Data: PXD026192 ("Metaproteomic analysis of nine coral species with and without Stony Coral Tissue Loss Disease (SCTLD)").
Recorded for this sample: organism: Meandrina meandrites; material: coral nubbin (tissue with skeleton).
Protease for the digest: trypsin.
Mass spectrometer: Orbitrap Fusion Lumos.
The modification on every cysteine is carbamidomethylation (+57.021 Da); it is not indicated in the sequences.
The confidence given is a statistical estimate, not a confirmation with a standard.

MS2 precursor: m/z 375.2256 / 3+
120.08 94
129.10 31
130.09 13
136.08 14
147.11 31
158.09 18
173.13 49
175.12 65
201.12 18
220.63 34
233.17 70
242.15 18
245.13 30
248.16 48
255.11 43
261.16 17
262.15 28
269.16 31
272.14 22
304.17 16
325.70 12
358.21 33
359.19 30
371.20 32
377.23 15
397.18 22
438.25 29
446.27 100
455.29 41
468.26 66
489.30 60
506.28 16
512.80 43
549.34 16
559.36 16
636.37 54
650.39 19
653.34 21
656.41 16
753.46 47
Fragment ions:
158.09 y1-NH3
175.12 y1
245.13 y2-NH3
262.15 y2
358.21 y3-NH3
371.20 b3
377.23 y7 2+
446.27 y4
455.29 y8 2+
468.26 b4
512.80 y9 2+
559.36 y5
656.41 y6
753.46 y7
Top hit: VN[+0.9840]RPPIALSR (0.99)
Mods: deamidation on N2
Theoretical neutral mass: 1122.6509 Da
Error: +3.6 ppm
Matched intensity: 40%
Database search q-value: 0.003
Neutral mass: 1122.655 Da